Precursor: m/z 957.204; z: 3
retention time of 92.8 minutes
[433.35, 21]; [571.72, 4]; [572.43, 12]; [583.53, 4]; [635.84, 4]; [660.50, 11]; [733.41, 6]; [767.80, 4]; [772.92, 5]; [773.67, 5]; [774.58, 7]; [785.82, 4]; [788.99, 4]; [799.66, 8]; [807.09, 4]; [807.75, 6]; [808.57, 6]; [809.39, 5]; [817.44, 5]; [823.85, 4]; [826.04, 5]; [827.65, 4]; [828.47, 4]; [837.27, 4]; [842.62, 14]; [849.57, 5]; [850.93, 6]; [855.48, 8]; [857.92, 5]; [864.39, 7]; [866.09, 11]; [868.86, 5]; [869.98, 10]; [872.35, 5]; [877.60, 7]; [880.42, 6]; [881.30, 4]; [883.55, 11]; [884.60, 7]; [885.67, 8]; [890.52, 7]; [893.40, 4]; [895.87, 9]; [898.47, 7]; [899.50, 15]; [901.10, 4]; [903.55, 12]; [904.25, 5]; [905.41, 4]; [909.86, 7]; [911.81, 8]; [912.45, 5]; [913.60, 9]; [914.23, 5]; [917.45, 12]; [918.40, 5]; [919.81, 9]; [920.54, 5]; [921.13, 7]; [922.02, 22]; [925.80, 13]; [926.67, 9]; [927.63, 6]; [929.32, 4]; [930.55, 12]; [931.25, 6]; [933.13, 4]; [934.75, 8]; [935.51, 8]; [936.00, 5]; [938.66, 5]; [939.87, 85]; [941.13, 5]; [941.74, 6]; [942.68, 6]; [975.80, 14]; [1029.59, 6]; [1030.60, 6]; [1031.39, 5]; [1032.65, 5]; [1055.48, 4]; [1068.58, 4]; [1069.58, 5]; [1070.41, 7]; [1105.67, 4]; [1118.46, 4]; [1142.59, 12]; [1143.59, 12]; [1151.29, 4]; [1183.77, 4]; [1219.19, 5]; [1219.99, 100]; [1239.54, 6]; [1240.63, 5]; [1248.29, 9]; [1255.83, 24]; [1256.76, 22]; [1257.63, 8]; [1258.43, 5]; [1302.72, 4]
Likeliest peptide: (tmt)-EVEEISLLLPQVEEC(cam)VLNLGK(tmt), probability 90%
Modified residues: a TMT 6/10/11-plex tag on the N-terminus, carbamidomethylation on C15 and a TMT 6/10/11-plex tag on K21
Theoretical neutral mass: 2868.5924 Da
Explained intensity: 14%
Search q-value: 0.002
Neutral mass: 2868.590 Da
Interpreted peaks:
mz,ion
433.35,y2
660.50,y4
773.67,y5
919.81,b14 2+
1029.59,b7
1032.65,y7
1142.59,b8 or y18 2+
1143.59,y8-H2O
1255.83,b9
1256.76,b9 13C

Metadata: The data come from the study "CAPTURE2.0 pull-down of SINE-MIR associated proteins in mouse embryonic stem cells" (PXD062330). The sample derives from Mus musculus. Sample conditions: strain: embryonic stem cells; material: cells; extract: CAPTURE2.0 biotin pull-down (biotinylated dCas9 with MIR-targeting sgRNAs). The peptides come from proteins digested with trypsin. Spectra were recorded on Orbitrap Eclipse using CID fragmentation. Fragment m/z values are accurate only to about 0.5.